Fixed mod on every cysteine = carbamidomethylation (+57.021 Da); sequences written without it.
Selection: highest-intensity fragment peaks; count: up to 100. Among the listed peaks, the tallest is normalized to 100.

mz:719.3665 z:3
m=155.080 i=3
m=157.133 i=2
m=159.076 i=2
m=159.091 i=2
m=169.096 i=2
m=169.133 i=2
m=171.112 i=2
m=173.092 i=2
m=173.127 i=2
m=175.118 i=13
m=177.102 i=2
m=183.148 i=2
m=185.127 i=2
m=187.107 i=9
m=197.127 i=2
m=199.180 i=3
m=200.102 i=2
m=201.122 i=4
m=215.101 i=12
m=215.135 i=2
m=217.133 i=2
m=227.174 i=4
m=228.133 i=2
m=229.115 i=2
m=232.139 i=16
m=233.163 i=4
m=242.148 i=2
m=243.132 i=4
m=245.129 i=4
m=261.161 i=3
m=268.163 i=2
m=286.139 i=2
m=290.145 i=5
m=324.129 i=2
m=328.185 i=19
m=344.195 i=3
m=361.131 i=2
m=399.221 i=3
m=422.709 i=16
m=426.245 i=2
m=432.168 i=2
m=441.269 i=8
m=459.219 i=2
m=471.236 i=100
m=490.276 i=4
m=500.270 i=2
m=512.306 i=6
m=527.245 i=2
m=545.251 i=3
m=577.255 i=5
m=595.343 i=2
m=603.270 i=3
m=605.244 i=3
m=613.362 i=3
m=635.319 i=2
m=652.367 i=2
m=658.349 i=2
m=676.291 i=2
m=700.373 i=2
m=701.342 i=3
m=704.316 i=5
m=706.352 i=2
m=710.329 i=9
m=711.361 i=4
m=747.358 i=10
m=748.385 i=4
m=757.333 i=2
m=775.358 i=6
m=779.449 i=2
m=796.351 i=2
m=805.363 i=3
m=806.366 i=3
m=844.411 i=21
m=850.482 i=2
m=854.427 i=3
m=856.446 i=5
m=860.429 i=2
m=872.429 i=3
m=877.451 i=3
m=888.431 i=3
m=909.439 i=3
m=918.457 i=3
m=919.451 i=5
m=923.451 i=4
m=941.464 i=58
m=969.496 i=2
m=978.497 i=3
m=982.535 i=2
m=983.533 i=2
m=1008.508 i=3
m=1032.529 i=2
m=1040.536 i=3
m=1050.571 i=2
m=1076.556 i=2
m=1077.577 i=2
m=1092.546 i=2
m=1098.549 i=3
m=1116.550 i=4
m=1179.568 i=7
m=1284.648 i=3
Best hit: EVIVATGSDPFVPPGIETDGR (0.98)
Modifications: none | Molecular formula: C95H150N24O33 | Mass error: -0.9 ppm | Cleavages seen: 11 of 20 | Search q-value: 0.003 | Residues whose order the peaks leave open: E1-V2, I3-V4, T6-D9, P10-F11, G15-I16, E17-D19
Interpreted peaks: 155.080: int. PG; 159.076: int. TG; 169.133: int. VP-CO; 171.112: int. VA; 173.092: int. AT; 175.118: y1+; 197.127: int. VP; 201.122: a2+; 217.133: int. PF-CO; 229.115: b2+; 232.139: y2+; 243.132: int. IE; 245.129: int. PF; 268.163: int. PGI; 344.195: int. PFV; 361.131: int. TGSD; 422.709: y8++; 441.269: b4+; 459.219: int. DPFV; 471.236: y9++; 512.306: b5+; 577.255: y5+; 595.343: b6-H2O+; 652.367: b7-H2O+; 747.358: y7+; 844.411: y8+; 854.427: b9-H2O+; 872.429: b9+; 923.451: y9-H2O+; 941.464: y9+; 1040.536: y10+; 1098.549: b11-H2O+; 1116.550: b11+; 1284.648: y12+

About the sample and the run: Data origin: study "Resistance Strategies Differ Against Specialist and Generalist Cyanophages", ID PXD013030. Recorded for this sample: organism: Synechococcus; treatment: cyanophage infection. Proteins were digested with trypsin. Mass spectrometer Q Exactive, fragmentation HCD.